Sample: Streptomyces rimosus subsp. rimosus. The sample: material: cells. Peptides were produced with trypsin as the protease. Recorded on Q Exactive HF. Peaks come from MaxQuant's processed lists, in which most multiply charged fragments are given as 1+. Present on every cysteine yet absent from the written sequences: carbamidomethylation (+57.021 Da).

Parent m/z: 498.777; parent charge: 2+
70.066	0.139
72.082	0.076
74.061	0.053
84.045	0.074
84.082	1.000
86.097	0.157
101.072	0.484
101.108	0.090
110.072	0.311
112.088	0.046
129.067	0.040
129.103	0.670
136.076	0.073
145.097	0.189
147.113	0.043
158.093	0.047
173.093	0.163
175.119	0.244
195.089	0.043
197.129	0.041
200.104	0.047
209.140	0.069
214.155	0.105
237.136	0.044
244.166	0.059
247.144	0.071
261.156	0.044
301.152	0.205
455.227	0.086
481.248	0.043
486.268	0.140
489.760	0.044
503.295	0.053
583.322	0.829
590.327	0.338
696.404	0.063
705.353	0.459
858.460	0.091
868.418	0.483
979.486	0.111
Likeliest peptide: TAQIPPQNK, probability 99%
Modified residues: none
Chemical formula: C43H73N13O14
Calculated mass: 995.5400 Da
Cleavages seen: 6 of 8
Ions assigned:
* 147.113 = y(1)
* 261.156 = y(2)
* 486.268 = y(4)
* 583.322 = y(5)
* 696.404 = y(6)
* 173.093 = b(2)
* 301.152 = b(3)
* 129.103 = y(1)-H2O
* 590.327 = b(6)-H2O
* 74.061 = a(1)
* 145.097 = a(2)
* 70.066 = Imm-P
* 84.045 = Imm-Q-NH3
* 84.082 = Imm-K-NH3
* 86.097 = Imm-L/I
* 101.072 = Imm-Q
* 101.108 = Imm-K